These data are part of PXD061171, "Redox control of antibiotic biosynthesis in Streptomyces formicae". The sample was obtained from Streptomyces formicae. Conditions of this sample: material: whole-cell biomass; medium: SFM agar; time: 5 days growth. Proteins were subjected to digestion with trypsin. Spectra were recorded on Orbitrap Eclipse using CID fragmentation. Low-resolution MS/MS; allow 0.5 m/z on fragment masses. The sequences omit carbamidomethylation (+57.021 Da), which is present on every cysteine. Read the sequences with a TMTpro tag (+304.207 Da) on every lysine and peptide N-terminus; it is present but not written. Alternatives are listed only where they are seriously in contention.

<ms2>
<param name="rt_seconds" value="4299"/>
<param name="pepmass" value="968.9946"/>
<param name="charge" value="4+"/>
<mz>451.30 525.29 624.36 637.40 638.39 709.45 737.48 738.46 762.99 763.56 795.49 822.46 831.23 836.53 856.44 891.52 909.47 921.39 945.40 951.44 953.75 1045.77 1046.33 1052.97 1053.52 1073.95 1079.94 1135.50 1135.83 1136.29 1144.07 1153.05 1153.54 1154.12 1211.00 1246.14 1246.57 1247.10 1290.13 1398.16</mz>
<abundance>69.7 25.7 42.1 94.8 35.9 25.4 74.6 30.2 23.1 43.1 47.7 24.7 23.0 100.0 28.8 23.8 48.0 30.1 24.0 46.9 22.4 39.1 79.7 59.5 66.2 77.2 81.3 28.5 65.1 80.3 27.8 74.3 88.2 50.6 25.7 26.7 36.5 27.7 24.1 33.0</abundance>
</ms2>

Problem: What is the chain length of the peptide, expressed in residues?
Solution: Number of residues: 29.

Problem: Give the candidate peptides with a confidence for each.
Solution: AASGSDSADNVKETYTVDASSEVANGTWK, confident

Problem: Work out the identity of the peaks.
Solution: 451.30: y1, 637.40: y2, 638.39: y2 M+1, 738.46: y3, 795.49: y4, 856.44: b12++, 891.52: y5-H2O, 909.47: y5, 951.44: b8, 1053.52: b15++, 1144.07: b17-H2O++, 1153.54: b17++, 1211.00: b18++, 1246.57: b19++, 1290.13: b20++, 1398.16: b22++

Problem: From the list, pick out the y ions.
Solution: y1, y2, y3, y4 and y5.